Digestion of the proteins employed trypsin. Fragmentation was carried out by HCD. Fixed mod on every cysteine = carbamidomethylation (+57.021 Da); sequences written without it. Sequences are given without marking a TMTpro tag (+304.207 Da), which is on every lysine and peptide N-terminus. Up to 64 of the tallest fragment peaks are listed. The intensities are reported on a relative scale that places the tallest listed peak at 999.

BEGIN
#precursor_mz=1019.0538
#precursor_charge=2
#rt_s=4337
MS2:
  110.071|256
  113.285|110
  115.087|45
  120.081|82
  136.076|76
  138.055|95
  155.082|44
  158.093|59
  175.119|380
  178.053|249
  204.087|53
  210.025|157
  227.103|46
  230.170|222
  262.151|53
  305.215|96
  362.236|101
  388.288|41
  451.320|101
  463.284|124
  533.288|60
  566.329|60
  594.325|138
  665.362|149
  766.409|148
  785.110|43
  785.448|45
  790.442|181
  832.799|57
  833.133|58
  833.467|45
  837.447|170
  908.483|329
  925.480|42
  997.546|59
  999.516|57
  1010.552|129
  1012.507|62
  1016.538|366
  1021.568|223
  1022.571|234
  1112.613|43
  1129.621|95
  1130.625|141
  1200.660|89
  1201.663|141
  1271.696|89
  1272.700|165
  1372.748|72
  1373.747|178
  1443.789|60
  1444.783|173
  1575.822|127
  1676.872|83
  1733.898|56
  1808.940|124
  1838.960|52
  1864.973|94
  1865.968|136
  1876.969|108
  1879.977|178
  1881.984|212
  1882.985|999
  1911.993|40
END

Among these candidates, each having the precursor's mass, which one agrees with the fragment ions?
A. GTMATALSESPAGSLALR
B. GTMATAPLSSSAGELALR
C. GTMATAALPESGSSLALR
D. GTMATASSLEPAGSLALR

Selected: C, GTMATAALPESGSSLALR. Number of matched b and y ions: 11 for A, 11 for B, 16 for C and 11 for D.

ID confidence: almost certain, 99%
Fragment annotation:
mz,ion
175.119,y1
1016.538,y10
908.483,b7
1022.571,b8 isotope
1021.568,b8
790.442,y8
837.447,b6
665.362,b4
766.409,b5
594.325,b3
463.284,b2
362.236,b1
305.215,whole tag
1129.621,y11
1271.696,y13
1200.660,y12
1372.748,y14
566.329,a3
1443.789,y15
158.093,y1-NH3
999.516,y10-NH3